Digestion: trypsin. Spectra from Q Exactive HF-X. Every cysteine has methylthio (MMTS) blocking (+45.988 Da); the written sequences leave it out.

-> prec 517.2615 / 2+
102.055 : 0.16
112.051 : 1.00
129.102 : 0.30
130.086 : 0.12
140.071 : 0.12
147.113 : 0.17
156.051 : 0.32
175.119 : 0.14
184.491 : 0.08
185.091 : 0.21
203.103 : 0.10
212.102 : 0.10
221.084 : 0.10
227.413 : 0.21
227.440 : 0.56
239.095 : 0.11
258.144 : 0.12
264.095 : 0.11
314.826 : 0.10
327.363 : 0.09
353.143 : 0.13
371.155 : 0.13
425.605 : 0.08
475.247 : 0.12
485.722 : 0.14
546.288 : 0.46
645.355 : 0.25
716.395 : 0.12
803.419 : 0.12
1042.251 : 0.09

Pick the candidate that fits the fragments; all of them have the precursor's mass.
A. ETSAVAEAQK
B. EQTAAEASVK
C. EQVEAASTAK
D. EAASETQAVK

A fits best. The matched b and y ions number 6 for A, 1 for B, 1 for C and 1 for D.

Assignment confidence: 0.99
Explained peaks: 102.055: a1 | 129.102: y1-18 | 130.086: y1-17 | 147.113: y1 | 203.103: a2 | 258.144: y2-17 | 371.155: b4-18 | 475.247: y4 | 546.288: y5 | 645.355: y6 | 716.395: y7 | 803.419: y8